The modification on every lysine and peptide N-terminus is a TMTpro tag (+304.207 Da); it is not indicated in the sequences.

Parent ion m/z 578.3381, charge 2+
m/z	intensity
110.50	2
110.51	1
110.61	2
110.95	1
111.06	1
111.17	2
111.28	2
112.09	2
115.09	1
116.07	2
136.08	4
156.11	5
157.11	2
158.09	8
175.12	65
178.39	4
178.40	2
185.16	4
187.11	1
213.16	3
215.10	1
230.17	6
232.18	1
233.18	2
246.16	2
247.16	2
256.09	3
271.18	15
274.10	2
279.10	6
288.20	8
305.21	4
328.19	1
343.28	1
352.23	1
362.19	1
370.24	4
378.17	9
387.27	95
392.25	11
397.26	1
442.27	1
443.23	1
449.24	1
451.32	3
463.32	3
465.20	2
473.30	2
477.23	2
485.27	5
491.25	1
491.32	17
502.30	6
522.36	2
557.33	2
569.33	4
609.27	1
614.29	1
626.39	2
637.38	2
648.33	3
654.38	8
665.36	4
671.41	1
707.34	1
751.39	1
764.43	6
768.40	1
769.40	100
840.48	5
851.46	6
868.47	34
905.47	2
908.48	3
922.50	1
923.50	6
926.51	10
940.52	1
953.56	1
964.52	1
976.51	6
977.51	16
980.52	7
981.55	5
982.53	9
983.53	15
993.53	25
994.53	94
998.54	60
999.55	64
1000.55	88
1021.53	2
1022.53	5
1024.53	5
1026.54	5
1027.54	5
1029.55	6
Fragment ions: 112.09 imm(R-17); 136.08 imm(Y); 157.11 y1-18; 158.09 y1-17; 175.12 y1; 185.16 internal VL-28; 187.11 internal DV-28; 213.16 internal VL; 215.10 internal DV; 271.18 y2-17; 279.10 internal YD; 288.20 y2; 305.21 tag ion; 328.19 internal DVL; 370.24 y3-17; 378.17 internal VYD; 387.27 y3; 392.25 b1; 463.32 a2; 473.30 b2-18; 477.23 internal VYDV; 485.27 y4-17; 491.25 internal YDVL; 491.32 b2; 502.30 y4; 569.33 precursor-18^2; 626.39 a3; 648.33 y5-17; 654.38 b3; 665.36 y5; 751.39 b4-18; 764.43 y6; 769.40 b4; 840.48 a5; 868.47 b5
Assignment: SVYDVLR
Confidence in the match: 99%
PTMs: only the fixed ones; Share of listed intensity explained: 46%; Backbone bonds with an ion: 6 of 6; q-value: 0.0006; Source protein: Eukaryotic translation initiation factor 4B (TIF3, P34167); Species: Saccharomyces cerevisiae; Neutral mass: 1154.662 Da

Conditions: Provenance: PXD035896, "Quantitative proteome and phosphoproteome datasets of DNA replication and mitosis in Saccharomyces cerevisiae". The sample under study is from Saccharomyces cerevisiae. Recorded for this sample: strain: W303; material: cells; genotype: wild type; medium: YEPD (yeast extract, peptone, glucose); method: TMT isobaric labelling. The protein sample was treated with trypsin for digestion. Fragmentation was carried out by HCD.